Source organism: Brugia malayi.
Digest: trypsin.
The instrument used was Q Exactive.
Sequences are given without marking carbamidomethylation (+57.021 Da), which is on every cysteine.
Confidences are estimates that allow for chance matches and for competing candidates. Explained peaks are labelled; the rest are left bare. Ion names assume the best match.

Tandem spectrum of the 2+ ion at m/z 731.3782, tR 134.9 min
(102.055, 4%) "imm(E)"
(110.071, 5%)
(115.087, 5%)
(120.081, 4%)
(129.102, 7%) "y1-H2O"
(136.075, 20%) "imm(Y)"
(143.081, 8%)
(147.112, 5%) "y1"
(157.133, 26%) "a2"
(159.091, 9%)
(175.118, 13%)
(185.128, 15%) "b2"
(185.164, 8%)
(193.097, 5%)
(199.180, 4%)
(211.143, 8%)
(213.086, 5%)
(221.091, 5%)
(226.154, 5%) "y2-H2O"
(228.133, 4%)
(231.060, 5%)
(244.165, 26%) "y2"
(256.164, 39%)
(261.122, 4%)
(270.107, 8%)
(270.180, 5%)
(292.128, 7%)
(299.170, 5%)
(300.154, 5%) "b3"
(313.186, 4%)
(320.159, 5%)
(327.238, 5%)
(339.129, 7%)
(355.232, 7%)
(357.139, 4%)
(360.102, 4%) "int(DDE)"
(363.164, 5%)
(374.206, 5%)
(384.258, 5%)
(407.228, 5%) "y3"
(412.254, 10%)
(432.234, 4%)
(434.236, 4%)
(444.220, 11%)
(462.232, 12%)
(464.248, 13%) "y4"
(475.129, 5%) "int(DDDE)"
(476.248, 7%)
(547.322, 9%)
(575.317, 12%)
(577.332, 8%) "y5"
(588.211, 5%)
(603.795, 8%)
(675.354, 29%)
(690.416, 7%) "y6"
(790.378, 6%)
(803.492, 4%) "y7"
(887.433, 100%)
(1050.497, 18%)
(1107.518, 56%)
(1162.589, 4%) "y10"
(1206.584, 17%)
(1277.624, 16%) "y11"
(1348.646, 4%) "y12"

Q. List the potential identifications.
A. LADDDELIIGYPK [confident, 99%]
Probable second peptide in the scan: AAIVGYPDGSVWAR/2 at m/z 731.38, with 143.081: b2, 175.118: y1, 256.164: b3, 355.232: b4, 412.254: b5, 432.234: y3, 575.317: b6, 675.354: y6, 790.378: y7, 887.433: y8, 1050.497: y9, 1107.518: y10, 1206.584: y11